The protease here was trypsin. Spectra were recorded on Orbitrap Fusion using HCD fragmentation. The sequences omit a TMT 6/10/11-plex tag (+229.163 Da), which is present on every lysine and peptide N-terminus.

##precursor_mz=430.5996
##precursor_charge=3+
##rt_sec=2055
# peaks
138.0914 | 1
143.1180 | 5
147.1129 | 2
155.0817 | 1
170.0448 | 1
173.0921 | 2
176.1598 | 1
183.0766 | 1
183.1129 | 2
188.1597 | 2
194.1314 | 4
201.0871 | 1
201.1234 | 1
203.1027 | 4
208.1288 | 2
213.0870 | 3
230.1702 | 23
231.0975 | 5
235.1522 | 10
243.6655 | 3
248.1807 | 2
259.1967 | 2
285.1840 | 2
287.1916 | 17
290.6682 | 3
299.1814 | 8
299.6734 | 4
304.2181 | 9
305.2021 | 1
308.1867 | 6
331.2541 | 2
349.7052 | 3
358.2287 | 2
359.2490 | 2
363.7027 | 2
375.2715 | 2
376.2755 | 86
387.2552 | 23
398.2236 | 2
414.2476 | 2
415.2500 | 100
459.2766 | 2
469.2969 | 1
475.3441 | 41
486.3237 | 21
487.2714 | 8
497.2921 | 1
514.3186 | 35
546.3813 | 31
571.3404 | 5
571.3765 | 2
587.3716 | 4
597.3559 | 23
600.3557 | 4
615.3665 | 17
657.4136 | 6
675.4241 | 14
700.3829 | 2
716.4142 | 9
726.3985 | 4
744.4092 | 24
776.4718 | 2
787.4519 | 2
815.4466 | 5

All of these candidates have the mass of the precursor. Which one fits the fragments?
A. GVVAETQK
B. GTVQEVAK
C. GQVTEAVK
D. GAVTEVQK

C, sequence GQVTEAVK. b and y ions matched to peaks: 2 for A, 6 for B, 11 for C and 3 for D.

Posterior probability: 0.99
Assignments:
173.0921  internal EA-CO
183.0766  internal EA-H2O
183.1129  internal VT-H2O
201.0871  internal EA
201.1234  internal VT
203.1027  internal TE-CO
213.0870  internal TE-H2O
230.1702  cleaved tag
231.0975  internal TE
259.1967  a1+
287.1916  b1+
359.2490  y1-NH3+
376.2755  y1+
387.2552  a2+
398.2236  b2-NH3+
415.2500  b2+
475.3441  y2+
486.3237  a3+
497.2921  b3-NH3+
514.3186  b3+
546.3813  y3+
587.3716  a4+
597.3559  b4-H2O+
615.3665  b4+
657.4136  y4-H2O+
675.4241  y4+
716.4142  a5+
726.3985  b5-H2O+
744.4092  b5+
776.4718  y5+
787.4519  a6+
815.4466  b6+